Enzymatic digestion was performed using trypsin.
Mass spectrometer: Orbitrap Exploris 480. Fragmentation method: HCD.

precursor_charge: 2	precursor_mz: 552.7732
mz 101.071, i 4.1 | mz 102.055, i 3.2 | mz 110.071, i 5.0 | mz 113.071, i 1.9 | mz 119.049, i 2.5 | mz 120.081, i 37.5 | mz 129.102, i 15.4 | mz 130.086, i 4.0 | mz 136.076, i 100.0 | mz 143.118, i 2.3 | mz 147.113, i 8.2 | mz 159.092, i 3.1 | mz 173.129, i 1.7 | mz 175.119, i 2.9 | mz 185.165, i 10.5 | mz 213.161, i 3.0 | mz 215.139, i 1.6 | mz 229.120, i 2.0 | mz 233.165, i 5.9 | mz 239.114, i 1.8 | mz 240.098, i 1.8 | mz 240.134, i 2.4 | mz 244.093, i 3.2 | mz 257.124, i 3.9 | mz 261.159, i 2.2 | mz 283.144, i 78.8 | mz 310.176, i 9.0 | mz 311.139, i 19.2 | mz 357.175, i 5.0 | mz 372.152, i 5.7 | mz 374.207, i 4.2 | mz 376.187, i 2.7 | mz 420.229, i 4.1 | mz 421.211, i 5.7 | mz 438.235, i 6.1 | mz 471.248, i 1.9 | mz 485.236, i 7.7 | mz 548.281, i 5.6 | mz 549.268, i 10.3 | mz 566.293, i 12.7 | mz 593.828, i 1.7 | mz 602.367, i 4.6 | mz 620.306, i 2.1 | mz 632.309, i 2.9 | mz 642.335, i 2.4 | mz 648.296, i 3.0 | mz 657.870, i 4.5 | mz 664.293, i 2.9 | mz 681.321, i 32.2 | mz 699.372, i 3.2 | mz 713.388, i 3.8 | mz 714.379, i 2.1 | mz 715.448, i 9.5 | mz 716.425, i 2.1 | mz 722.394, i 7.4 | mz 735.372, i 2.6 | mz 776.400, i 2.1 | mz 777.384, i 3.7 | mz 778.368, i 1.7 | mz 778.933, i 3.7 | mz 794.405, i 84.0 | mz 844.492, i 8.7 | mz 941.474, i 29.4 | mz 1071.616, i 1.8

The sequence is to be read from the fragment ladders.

Since the precursor at m/z 552.7732 has charge 2+, its neutral mass is 1103.532 Da.

Here is the y series, read from the C-terminus and starting from water plus a proton (19.018):
y1 147.113: +128.095 = K
y2 310.176: +163.063 = Y
y3 438.235: +128.059 = Q
y4 566.293: +128.058 = Q
y5 681.321: +115.028 = D
y6 794.405: +113.084 = L/I
y7 941.474: +147.069 = F
From the final y ion to the full peptide (MH+): 163.07 = Y

The matching sequence is YFLDQQYK, which has a calculated mass of 1103.529 Da. The steps do not tell L from I, so the letters chosen there are not shown by the ladders.

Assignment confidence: confident
Assigned peaks:
  147.113 y1 +K
  310.176 y2 +Y
  438.235 y3 +Q
  566.293 y4 +Q
  681.321 y5 +D
  794.405 y6 +L
  941.474 y7 +F
  311.139 b2 +YF
  129.102 y1-H2O
  130.086 y1-NH3
  421.211 y3-NH3
  548.281 y4-H2O
  549.268 y4-NH3
  664.293 y5-NH3
  776.400 y6-H2O
  777.384 y6-NH3
  283.144 a2
  229.120 internal-LD
  233.165 internal-FL-CO
  244.093 internal-DQ
  257.124 internal-QQ
  261.159 internal-FL
  357.175 internal-LDQ
  372.152 internal-DQQ
  376.187 internal-FLD
  485.236 internal-LDQQ
  101.071 Q immonium
  120.081 F immonium
  136.076 Y immonium